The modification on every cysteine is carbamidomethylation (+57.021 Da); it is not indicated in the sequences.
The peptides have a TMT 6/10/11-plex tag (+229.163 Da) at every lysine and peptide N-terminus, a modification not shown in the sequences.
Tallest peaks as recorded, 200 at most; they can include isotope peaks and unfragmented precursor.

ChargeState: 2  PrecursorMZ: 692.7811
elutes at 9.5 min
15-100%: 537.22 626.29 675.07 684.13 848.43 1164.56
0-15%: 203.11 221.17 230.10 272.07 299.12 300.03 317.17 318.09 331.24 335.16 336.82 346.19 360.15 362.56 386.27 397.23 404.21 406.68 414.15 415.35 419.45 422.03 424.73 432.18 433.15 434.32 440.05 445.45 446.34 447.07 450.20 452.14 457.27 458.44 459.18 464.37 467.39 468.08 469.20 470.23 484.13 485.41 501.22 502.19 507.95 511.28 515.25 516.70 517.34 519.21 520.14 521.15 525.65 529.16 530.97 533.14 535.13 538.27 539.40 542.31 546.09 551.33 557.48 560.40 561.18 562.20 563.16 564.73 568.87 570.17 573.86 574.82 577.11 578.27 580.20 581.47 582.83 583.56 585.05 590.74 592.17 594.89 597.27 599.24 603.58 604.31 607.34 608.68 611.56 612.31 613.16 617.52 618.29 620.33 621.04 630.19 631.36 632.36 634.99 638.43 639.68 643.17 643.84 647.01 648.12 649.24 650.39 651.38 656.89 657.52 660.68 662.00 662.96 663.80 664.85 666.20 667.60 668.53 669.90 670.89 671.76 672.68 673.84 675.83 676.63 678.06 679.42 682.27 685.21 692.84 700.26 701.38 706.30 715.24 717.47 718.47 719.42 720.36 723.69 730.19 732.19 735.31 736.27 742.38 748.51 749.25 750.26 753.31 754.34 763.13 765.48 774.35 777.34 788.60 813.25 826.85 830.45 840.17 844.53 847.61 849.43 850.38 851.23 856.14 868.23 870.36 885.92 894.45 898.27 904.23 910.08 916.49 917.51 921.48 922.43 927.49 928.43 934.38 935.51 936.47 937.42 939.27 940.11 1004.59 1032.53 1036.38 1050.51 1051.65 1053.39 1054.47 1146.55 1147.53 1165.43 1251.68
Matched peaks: y2 +SD at 221.17, y4 +DN at 450.20, y5 +S at 537.22, y6 +E at 666.20, y7 +S at 753.31, b3 +TDA at 517.34, b4 +D at 632.36, b5 +S at 719.42, b6 +E at 848.43, b7 +S at 935.51, b8 +D at 1050.51, b9 +N at 1164.56, y3-H2O at 317.17, y5-H2O at 519.21, y5-NH3 at 520.14, precursor-H2O^2 at 684.13, y5-NH3+i at 521.15, y5+i at 538.27, b5+i at 720.36, y7+i at 754.34, b6+i at 849.43, b7+i at 936.47, b8+i at 1051.65, b9+i at 1165.43
ID: TDADSESDNSD
Assignment confidence: 99%
Calculated monoisotopic mass: 1383.5477 Da
Share of listed intensity explained: 50%
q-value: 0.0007
From protein: TATA-binding protein-associated factor 2N (TAF15, Q92804)
Protein positions: 222-232
Protein's organism: Homo sapiens
Observed mass: 1383.548 Da
Order not fixed by the main ion series: T1-A3, S10-D11

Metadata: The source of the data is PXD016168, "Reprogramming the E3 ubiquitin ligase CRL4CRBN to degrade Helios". Biological source: Homo sapiens. Enzyme: trypsin. For these measurements the instrument was Orbitrap Fusion Lumos and fragmentation was done by CID. Fragment m/z values are accurate only to about 0.5.